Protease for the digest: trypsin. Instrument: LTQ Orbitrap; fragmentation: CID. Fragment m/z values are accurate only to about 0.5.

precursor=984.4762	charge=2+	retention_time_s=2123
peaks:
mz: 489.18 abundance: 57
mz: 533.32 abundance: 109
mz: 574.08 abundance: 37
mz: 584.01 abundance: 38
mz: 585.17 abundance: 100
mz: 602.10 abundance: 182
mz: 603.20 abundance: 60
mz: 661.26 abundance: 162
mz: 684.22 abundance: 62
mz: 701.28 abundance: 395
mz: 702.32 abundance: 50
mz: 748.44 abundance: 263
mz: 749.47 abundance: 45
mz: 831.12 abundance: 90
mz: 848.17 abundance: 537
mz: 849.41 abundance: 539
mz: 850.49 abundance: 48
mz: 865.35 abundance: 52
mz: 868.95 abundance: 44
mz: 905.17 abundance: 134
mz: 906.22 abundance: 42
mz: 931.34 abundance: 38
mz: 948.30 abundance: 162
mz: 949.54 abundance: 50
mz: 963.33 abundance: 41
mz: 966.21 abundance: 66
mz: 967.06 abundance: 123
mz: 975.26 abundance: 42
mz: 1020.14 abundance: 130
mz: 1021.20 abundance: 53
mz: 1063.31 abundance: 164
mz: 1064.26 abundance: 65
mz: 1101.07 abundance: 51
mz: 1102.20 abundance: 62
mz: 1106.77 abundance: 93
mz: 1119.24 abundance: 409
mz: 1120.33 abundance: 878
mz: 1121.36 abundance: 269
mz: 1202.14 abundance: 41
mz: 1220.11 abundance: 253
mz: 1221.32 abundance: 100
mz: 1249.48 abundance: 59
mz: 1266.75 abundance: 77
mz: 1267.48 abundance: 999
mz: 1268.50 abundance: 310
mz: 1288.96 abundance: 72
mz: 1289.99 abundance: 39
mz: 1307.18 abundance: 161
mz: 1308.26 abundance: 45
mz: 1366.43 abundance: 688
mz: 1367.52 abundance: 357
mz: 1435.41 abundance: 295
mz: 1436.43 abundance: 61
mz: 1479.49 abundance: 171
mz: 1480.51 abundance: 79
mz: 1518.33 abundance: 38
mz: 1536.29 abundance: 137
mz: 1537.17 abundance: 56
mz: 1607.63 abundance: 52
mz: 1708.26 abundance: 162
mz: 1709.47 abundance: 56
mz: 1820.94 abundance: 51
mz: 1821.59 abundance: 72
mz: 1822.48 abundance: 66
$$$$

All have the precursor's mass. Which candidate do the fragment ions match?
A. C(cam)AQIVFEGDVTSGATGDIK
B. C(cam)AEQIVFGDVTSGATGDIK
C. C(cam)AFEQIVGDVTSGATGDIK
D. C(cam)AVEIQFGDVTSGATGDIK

B, namely C(cam)AEQIVFGDVTSGATGDIK.

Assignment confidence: 0.99
Matched peaks:
- 489.18: b4
- 533.32: y5
- 574.08: a5
- 584.01: b5-H2O
- 585.17: b5-NH3
- 602.10: b5
- 603.20: b5 M+1
- 661.26: y7
- 684.22: b6-NH3
- 701.28: b6
- 702.32: b6 M+1
- 748.44: y8
- 749.47: y8 M+1
- 831.12: b7-NH3
- 848.17: b7
- 849.41: y9
- 850.49: y9 M+1
- 868.95: y17^2
- 905.17: b8
- 906.22: b8 M+1
- 931.34: y10-NH3
- 948.30: y10
- 975.26: prec-H2O^2
- 1020.14: b9
- 1021.20: b9 M+1
- 1063.31: y11
- 1064.26: y11 M+1
- 1119.24: b10
- 1120.33: y12
- 1121.36: y12 M+1
- 1220.11: b11
- 1249.48: y13-H2O
- 1267.48: y13
- 1268.50: y13 M+1
- 1307.18: b12
- 1308.26: b12 M+1
- 1366.43: y14
- 1367.52: y14 M+1
- 1435.41: b14
- 1436.43: b14 M+1
- 1479.49: y15
- 1480.51: y15 M+1
- 1518.33: b15-H2O
- 1536.29: b15
- 1537.17: b15 M+1
- 1607.63: y16
- 1708.26: b17
- 1821.59: b18
- 1822.48: b18 M+1